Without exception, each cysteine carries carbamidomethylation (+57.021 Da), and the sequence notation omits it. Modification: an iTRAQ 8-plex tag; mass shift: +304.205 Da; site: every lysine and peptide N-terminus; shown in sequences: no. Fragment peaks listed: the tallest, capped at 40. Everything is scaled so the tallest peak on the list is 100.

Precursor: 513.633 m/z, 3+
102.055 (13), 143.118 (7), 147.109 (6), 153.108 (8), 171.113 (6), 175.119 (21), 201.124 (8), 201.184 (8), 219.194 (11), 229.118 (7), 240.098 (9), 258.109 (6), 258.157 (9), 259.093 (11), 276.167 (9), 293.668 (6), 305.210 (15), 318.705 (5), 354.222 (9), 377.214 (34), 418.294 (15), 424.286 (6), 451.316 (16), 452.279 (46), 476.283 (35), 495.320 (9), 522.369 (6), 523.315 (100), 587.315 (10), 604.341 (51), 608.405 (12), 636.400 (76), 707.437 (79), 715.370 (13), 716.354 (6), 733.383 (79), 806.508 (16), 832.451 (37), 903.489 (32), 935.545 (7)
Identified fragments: 102.055 (immonium E), 143.118 (internal AV-CO), 171.113 (internal AV), 175.119 (y1+), 201.124 (internal VT), 229.118 (internal VE), 240.098 (internal EQ-H2O), 258.109 (internal EQ), 258.157 (y2-H2O+), 276.167 (y2+), 293.668 (y5-H2O++), 305.210 (cleaved tag), 377.214 (y3+), 424.286 (a1+), 452.279 (b1+), 476.283 (y4+), 495.320 (a2+), 523.315 (b2+), 587.315 (y5-NH3+), 604.341 (y5+), 608.405 (a3+), 636.400 (b3+), 707.437 (b4+), 715.370 (y6-H2O+), 716.354 (y6-NH3+), 733.383 (y6+), 806.508 (b5+), 832.451 (y7+), 903.489 (y8+), 935.545 (b6+)
Candidate sequences:
- FALAVEQVTTR (confident)
Molecular formula: C62[13C]7H115N18[15N]O20; Intensity explained: 89%; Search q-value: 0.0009; Protein match: ATP-citrate synthase (PTTT1_LOCUS11645, A0A8J9S2J9); Measured neutral mass: 1537.877 Da

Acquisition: The sample was prepared from Phaeodactylum tricornutum. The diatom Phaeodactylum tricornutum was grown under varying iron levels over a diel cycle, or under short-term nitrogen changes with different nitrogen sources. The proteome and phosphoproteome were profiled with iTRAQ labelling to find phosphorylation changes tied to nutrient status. The sample: material: cells. Digestion: trypsin. Instrument for these spectra: LTQ Orbitrap Velos.